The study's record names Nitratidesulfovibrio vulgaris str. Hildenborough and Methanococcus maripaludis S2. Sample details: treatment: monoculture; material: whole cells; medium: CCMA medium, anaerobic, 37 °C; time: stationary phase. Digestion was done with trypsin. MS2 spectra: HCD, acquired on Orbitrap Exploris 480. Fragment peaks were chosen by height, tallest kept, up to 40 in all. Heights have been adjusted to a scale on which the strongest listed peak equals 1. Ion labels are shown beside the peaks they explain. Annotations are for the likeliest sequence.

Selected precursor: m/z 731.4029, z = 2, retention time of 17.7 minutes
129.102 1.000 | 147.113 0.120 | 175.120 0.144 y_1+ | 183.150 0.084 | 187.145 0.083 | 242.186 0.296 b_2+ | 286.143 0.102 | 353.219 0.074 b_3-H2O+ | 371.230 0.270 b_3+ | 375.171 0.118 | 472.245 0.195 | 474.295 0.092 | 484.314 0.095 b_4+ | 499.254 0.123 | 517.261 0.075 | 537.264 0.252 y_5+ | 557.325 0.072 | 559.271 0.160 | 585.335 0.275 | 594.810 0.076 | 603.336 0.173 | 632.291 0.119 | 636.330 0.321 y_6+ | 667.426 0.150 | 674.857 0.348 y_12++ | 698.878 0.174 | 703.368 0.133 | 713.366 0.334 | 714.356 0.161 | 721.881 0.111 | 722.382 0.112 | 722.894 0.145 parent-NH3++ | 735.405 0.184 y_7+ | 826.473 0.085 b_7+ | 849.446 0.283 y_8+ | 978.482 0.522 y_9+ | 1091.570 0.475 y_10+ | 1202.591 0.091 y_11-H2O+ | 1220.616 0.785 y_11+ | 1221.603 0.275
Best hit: LKEIENVVSSSTR, 99%
Calculated monoisotopic mass: 1460.7835 Da
Precursor error: +5.3 ppm
Matched intensity: 50%
Protein: ATP phosphoribosyltransferase (hisG, P60807)
Location: 171-183
Species: Methanococcus maripaludis
Neutral mass: 1460.791 Da
Order not shown by the fragments: S9-T12